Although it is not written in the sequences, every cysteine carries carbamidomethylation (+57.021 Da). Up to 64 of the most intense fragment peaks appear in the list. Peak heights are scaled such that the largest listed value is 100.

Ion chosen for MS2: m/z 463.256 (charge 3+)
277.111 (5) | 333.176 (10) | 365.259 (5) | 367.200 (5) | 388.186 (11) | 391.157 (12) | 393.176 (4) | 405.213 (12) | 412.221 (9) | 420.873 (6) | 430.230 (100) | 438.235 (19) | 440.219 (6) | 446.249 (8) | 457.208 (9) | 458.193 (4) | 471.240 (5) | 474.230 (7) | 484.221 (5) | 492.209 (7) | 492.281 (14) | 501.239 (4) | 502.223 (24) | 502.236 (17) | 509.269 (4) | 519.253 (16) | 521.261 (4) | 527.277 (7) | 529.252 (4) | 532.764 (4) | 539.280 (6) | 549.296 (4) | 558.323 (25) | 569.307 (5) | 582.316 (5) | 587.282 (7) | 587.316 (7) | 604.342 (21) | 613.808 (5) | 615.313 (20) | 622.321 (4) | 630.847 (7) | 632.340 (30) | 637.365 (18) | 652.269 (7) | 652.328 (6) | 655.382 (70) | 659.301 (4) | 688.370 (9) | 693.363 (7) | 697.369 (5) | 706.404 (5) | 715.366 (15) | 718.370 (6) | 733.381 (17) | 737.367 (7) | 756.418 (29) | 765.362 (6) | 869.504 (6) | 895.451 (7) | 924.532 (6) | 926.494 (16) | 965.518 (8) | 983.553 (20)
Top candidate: KFENITPKPDAK
Confidence: 99%
Lower-ranked matches: none found
Modified residues: none
Explained intensity: 64%
Backbone bonds with an ion: 7 of 11
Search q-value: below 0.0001
Source protein: DUF4254 domain-containing protein (D1631_00950, A0A3M7TEH5)
Species: Chryseobacterium nematophagum
Neutral mass: 1386.746 Da
Marked peaks:
y3: 333.176
y4: 430.230
y5: 558.323
y6: 655.382
y7: 756.418
y8: 869.504
y9: 983.553
y9²⁺: 492.281
b3: 405.213
b4: 519.253
b5: 632.340
b6: 733.381
b6²⁺: 367.200
y4-H2O: 412.221
y6-H2O: 637.365
b3-NH3: 388.186
b4-H2O: 501.239
b4-NH3: 502.236
b5-NH3: 615.313
b6-H2O: 715.366
a5: 604.342
int PKPD: 438.235
int PKPDA: 509.269

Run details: The sample analysed here came from Chryseobacterium nematophagum. The peptides result from digestion with trypsin. Acquisition was done on timsTOF HT.